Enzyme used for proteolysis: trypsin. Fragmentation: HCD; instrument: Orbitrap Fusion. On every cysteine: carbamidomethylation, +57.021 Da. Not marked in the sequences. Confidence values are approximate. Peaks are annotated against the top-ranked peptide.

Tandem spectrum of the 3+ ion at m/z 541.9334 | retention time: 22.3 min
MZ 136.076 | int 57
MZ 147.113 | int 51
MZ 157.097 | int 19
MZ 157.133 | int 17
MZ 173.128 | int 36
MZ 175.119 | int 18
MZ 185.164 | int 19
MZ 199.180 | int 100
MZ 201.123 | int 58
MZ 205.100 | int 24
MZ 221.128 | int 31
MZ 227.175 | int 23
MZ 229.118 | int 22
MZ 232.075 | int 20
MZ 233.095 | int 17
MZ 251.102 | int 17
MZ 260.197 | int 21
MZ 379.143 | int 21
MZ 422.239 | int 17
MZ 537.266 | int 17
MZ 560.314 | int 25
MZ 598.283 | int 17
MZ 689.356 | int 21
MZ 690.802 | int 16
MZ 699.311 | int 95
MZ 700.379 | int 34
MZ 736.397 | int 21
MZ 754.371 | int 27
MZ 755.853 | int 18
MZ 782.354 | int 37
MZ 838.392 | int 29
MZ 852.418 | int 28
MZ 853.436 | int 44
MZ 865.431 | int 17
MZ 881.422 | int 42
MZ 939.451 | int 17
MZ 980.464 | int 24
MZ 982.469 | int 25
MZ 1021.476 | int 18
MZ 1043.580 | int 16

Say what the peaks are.
147.113 y1 +K; 422.239 y3 +FQ; 537.266 y4 +D; 736.397 y6 +AK; 865.431 y7 +E; 980.464 y8 +D; 598.283 y10(2+) +NT; 699.311 y12(2+) +SD; 755.853 y13(2+) +L; 227.175 b2 +LL; 690.802 y12-17(2+); 199.180 a2

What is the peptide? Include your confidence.
  LLSDNTDEAKDFQK (very high)

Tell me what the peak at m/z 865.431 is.
You are looking at y7 at m/z 865.431, which corresponds to the last 7 residues (EAKDFQK), charge 1+.

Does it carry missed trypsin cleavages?
Yes, 1: after K10.